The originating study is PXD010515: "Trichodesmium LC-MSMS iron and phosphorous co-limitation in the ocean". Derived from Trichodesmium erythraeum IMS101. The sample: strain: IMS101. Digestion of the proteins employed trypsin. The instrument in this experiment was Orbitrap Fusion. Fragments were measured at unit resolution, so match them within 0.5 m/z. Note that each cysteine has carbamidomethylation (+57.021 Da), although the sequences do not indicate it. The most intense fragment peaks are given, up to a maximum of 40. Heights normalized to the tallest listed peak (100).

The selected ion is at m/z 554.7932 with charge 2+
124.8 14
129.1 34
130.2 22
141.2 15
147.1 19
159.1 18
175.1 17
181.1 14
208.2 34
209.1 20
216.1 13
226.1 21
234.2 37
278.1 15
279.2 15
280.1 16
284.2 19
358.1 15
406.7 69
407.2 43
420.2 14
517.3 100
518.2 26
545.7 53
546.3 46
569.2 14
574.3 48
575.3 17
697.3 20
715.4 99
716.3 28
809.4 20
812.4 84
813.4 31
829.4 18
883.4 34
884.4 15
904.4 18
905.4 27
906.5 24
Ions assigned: 517.3 is y4, 715.4 is y6, 812.4 is y7, 406.7 is y7^2+, 545.7 is parent-18^2+, 574.3 is b6-18, 234.2 is y2, 208.2 is b2-18, 129.1 is y1-18, 883.4 is y8, 813.4 is y7 iso1, 716.3 is y6 iso1, 518.2 is y4 iso1, 226.1 is b2, 697.3 is y6-18, 147.1 is y1, 159.1 is immonium W, 280.1 is b3-17, 884.4 is y8 iso1, 358.1 is y6^2+, 279.2 is b3-18, 420.2 is y3, 216.1 is y2-18
Peptide: QPAPPTPWSK, high, 99%
Mods: none; Mass error: +0.5 ppm; Share of listed intensity explained: 70%; Bonds covered: 7 of 9; From protein: Carboxysome assembly protein CcmM (Tery_3849, Q10XY3); Location: 6-15; Taxon: Trichodesmium erythraeum; Residues the ladder does not order: Q1-P2, P5-T6